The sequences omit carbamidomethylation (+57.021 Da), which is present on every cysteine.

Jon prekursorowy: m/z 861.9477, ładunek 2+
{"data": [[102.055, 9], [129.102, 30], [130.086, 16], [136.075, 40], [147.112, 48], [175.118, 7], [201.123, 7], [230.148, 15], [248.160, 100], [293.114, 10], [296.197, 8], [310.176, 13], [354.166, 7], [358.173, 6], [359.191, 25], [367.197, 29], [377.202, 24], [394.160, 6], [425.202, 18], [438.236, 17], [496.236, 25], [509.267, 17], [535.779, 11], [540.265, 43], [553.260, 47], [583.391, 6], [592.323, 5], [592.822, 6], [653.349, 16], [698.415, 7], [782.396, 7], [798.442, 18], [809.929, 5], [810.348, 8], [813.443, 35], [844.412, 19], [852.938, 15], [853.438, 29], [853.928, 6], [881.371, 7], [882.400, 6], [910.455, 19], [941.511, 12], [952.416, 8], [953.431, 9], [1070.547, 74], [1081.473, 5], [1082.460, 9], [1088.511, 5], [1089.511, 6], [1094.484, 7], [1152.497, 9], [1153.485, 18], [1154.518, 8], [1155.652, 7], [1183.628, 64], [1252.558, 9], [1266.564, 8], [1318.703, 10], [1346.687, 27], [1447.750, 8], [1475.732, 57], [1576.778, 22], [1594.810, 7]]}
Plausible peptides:
1. VTILRDDGAEIYETK (confidence 99%)
Elemental formula: C75H123N19O27 | Mass error: -1.6 ppm | Matched intensity: 68% | Bonds covered: 11 of 14 | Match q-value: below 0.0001 | Stretches of unproven order: V1-T2, I3-R5
Fragment matches: y1 147.11; y2 248.16; y3 377.20; y4 540.27; y5 653.35; y6 782.40; y7 853.44; y8 910.46; b2 201.12; b5 583.39; b6 698.42; b7 813.44; b9 941.51; b10 1070.55; b10++ 535.78; b11 1183.63; b11++ 592.32; b12 1346.69; b13 1475.73; b14 1576.78; y1-H2O 129.10; y1-NH3 130.09; y2-H2O 230.15; y3-H2O 359.19; b3-H2O 296.20; a12 1318.70; prec-H2O++ 852.94; internal-YE 293.11; internal-YET 394.16; E immonium 102.06; Y immonium 136.08; b11++ 13C 592.82

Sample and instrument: Digest: trypsin. The fragmentation method was HCD, and the measurements were made on Orbitrap Exploris 480.